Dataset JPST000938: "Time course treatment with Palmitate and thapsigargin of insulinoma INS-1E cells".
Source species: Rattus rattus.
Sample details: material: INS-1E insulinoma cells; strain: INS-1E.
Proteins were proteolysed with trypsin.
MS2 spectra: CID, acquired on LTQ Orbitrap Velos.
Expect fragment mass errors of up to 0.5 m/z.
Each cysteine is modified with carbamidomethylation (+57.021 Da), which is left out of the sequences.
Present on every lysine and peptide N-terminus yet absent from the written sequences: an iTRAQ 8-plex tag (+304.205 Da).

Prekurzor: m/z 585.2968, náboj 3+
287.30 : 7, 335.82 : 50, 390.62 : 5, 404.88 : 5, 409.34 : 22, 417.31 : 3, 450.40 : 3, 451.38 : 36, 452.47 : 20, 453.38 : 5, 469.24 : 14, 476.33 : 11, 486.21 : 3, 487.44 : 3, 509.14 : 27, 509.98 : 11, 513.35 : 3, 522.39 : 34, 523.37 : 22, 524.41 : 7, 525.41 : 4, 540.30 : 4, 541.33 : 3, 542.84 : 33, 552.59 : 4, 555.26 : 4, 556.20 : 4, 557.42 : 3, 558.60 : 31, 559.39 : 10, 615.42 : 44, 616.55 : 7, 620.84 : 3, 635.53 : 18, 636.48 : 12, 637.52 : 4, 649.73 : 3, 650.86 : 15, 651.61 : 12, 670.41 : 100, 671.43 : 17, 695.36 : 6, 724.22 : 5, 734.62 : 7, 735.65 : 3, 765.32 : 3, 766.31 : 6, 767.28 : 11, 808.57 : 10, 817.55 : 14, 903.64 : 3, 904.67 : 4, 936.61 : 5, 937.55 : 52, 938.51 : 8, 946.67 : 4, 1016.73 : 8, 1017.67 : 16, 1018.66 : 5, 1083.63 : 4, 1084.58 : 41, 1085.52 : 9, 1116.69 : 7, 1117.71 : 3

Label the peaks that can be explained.
mz,ion
476.33,y(4)+
287.30,y(5)++
670.41,y(6)+
335.82,y(6)++
817.55,y(7)+
409.34,y(7)++
946.67,y(8)+
695.36,b(3)+
808.57,b(4)+
937.55,b(5)+
1084.58,b(6)+
542.84,b(6)++
671.43,y(6)+ isotope
938.51,b(5)+ isotope
1085.52,b(6)+ isotope

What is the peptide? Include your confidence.
W(diox)GDIEFPPPFGR
Estimated confidence: 90%

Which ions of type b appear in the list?
b3, b4, b5 and b6.